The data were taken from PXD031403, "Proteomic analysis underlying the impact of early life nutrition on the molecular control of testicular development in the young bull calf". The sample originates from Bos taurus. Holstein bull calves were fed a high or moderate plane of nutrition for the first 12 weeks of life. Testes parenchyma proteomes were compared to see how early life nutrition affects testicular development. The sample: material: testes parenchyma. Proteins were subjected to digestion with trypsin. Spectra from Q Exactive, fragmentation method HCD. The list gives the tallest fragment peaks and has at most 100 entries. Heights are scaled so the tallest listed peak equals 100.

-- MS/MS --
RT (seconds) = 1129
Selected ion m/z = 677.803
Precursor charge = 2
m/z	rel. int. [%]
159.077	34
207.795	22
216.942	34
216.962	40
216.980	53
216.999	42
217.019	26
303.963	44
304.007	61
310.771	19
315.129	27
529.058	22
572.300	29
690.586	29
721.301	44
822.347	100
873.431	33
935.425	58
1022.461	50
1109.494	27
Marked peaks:
m/z 721.301: y6
m/z 822.347: y7
m/z 935.425: y8
m/z 1022.461: y9
m/z 1109.494: y10
m/z 159.077: b2
m/z 315.129: b4-H2O
Call: SASSSLTSDQDEK - 99%
Monoisotopic mass: 1353.5896 Da
Explained intensity: 43%
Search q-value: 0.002
Observed mass: 1353.591 Da